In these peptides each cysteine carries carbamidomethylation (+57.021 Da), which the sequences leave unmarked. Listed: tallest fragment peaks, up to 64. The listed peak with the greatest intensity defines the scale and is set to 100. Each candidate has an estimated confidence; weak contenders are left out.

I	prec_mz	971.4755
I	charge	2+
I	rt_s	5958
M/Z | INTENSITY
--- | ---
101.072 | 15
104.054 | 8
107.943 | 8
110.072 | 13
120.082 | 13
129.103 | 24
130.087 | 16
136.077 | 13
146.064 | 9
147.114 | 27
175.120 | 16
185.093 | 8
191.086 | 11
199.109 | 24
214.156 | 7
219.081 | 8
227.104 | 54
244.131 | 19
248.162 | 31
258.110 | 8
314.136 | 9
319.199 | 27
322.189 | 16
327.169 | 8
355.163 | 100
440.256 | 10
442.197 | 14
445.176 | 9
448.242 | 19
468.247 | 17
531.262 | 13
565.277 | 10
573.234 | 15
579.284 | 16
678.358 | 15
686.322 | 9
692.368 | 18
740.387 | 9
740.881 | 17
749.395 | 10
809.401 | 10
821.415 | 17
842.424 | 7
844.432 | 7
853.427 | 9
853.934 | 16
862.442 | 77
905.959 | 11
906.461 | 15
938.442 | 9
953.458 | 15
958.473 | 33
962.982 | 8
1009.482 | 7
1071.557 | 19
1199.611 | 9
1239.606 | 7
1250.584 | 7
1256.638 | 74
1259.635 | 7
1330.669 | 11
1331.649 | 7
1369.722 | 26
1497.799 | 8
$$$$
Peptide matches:
- MSPEQIGQLHELMEATK	99%
Calculated monoisotopic mass: 1940.9336 Da; Mass error: +1.5 ppm; Intensity explained: 76%; Backbone bonds with an ion: 15 of 16; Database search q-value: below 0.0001; Species: Candida albicans; Residues the ladder does not order: P3-E4
Peak assignments: 355.163 (internal PEQ), 862.442 (y15++), 1256.638 (y11+), 227.104 (internal PE), 958.473 (y8+), 248.162 (y2+), 147.114 (y1+), 319.199 (y3+), 1369.722 (y12+), 129.103 (y1-H2O+), 199.109 (internal PE-CO), 448.242 (y4+), 1071.557 (y9+), 692.368 (y6+), 468.247 (internal PEQI), 740.881 (y13-NH3++), 821.415 (y7+), 579.284 (y5+), 853.934 (y15-NH3++), 130.087 (y1-NH3+), 573.234 (b5+), 906.461 (y16++ 13C), 101.072 (Imm-Q), 442.197 (internal SPEQ), 110.072 (Imm-H), 191.086 (a2+), 905.959 (y16++), 749.395 (y13++), 686.322 (b6+), 1199.611 (y10+), 740.387 (y13-H2O++), 314.136 (internal SPE), 445.176 (b4+), 104.054 (Imm-M), 219.081 (b2+), 258.110 (internal EQ), 185.093 (internal SP), 1239.606 (y11-NH3+), 1250.584 (b11+)

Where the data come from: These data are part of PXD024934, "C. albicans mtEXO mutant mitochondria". The analysed material came from Candida albicans. Conditions of this sample: material: isolated mitochondria; extract: FASP trypsin digest. The proteins had been digested by trypsin. Instrument used: LTQ Orbitrap Elite. Fragmentation used: HCD.